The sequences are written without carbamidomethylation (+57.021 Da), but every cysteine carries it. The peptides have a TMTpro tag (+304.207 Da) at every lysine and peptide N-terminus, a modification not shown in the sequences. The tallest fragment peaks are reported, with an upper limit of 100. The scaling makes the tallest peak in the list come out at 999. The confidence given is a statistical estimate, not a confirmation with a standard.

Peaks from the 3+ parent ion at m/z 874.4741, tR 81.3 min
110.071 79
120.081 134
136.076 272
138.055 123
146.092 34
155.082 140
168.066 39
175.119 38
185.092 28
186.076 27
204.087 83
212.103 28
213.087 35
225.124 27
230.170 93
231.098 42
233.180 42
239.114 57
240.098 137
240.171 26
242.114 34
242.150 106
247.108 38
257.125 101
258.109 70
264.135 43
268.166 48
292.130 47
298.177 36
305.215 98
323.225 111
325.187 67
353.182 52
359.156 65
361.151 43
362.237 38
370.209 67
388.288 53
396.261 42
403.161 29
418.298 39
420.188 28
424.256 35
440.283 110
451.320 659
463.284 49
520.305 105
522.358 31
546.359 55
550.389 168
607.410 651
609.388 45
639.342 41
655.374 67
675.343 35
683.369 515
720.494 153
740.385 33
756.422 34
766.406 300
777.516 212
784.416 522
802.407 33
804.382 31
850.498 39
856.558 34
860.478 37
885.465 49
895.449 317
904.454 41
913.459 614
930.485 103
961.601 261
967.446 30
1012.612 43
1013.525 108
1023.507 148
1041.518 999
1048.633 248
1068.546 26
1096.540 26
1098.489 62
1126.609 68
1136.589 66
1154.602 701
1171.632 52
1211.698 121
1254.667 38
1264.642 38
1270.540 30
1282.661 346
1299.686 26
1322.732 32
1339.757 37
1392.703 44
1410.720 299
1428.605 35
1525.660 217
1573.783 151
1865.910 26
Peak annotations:
mz,ion
451.320,y1
550.389,y2
607.410,y3
720.494,y4
777.516,y5
961.601,y7
1048.633,y8
1211.698,y9
1339.757,y10
362.237,b1
463.284,b2
520.305,b3
683.369,b4
784.416,b5
913.459,b6
1041.518,b7
1154.602,b8
1282.661,b9
1410.720,b10
1573.783,b11
1322.732,y10-17
766.406,b5-18
895.449,b6-18
1023.507,b7-18
1136.589,b8-18
1264.642,b9-18
1392.703,b10-18
655.374,a4
756.422,a5
885.465,a6
1013.525,a7
1126.609,a8
1254.667,a9
155.082,int PG
185.092,int SP
213.087,int TE-18
231.098,int TE
240.098,int EQ-18
242.114,int SPG
242.150,int QL
257.125,int QQ
258.109,int EQ
264.135,int QY-28
268.166,int PGL
292.130,int QY
325.187,int PGLG
359.156,int TEQ
370.209,int QLQ
420.188,int QQY
424.256,int PGLGV
136.076,immonium Y
305.215,cleaved tag
Best candidate: GTGYTEQLQQYSSPGLGVK [almost certain, 99%]
Chemical formula: C104[13C]14H187N25[15N]4O37 | Precursor mass error: +0.4 ppm | Share of listed intensity explained: 79% | Bonds covered: 17 of 18 | Source protein: Ephrin type-B receptor 6 (Ephb6, P0C0K7) | Protein positions: 617-635 | Observed mass: 2620.400 Da | Order not fixed by the main ion series: S13-P14

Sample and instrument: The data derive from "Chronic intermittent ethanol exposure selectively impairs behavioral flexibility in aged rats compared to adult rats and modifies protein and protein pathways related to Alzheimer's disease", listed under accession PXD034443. The origin of the sample is Rattus norvegicus. Sample conditions: material: hippocampus; time: young adult (8 weeks old at start); tmt mix: ethanol gavage and water gavage rats; fraction: 5. Peptides were produced with trypsin as the protease. Instrument for these spectra: Q Exactive HF.